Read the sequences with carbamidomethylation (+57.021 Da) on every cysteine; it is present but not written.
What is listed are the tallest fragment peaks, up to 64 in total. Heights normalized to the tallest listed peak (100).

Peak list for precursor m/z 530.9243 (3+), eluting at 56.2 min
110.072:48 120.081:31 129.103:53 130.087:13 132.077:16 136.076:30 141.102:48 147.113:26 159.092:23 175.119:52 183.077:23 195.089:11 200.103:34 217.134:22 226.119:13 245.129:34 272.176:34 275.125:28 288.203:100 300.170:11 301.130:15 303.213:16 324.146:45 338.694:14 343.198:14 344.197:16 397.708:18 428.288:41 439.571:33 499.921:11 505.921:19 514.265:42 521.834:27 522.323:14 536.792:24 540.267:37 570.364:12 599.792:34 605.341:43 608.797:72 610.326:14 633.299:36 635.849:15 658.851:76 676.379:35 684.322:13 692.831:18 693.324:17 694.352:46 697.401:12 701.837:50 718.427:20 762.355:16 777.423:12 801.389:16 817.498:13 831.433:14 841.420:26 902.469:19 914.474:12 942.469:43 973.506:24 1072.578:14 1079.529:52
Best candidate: NCMASHLTPAVYAR (likely)
Observed mass: 1589.751 Da
Annotated peaks:
175.12  y1
676.38  y6
338.69  y6^2
777.42  y7
110.07  imm(H)
136.08  imm(Y)

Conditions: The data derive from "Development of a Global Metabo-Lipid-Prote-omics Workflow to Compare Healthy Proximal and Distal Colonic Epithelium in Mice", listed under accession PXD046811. The sample originates from Mus musculus. Recorded for this sample: genotype: wild type; health: healthy. The digesting enzyme was trypsin. Run on Q Exactive HF-X, fragmented with HCD.